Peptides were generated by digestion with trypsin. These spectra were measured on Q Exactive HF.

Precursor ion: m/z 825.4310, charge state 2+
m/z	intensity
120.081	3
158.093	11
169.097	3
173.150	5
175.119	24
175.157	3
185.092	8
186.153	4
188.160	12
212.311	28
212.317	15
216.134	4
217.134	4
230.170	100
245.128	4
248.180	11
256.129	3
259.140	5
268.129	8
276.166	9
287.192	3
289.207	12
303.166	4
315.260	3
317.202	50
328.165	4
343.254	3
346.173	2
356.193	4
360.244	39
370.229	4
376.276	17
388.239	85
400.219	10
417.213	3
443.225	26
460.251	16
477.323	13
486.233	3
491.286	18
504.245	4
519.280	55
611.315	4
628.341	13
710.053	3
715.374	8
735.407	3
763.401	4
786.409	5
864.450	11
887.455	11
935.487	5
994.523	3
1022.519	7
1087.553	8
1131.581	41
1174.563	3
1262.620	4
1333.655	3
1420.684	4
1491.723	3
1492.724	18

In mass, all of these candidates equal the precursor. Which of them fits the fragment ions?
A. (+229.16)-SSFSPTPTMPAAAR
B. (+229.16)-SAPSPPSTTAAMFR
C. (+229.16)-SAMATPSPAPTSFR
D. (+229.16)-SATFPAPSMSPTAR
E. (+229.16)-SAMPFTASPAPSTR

E = (+229.16)-SAMPFTASPAPSTR. Matched b and y fragment ions: 4 for A, 5 for B, 7 for C, 5 for D and 17 for E.

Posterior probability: 99%
Annotated peaks: 120.081 -> imm. F, 158.093 -> y(1)-NH3, 169.097 -> int PA, 175.119 -> y(1), 185.092 -> int SP, 217.134 -> int PF-CO, 230.170 -> tag ion, 245.128 -> int PF, 256.129 -> int ASP, 259.140 -> y(2)-NH3, 276.166 -> y(2), 289.207 -> a(1), 317.202 -> b(1), 346.173 -> y(3)-NH3, 360.244 -> a(2), 370.229 -> b(2)-H2O, 388.239 -> b(2), 417.213 -> int PFTA, 443.225 -> y(4)-NH3, 460.251 -> y(4), 491.286 -> a(3), 504.245 -> int PFTAS, 519.280 -> b(3), 611.315 -> y(6)-NH3, 628.341 -> y(6), 715.374 -> y(7), 735.407 -> a(5), 763.401 -> b(5), 786.409 -> y(8), 864.450 -> b(6), 887.455 -> y(9), 935.487 -> b(7), 994.523 -> a(8), 1022.519 -> b(8), 1131.581 -> y(11), 1262.620 -> y(12), 1333.655 -> y(13)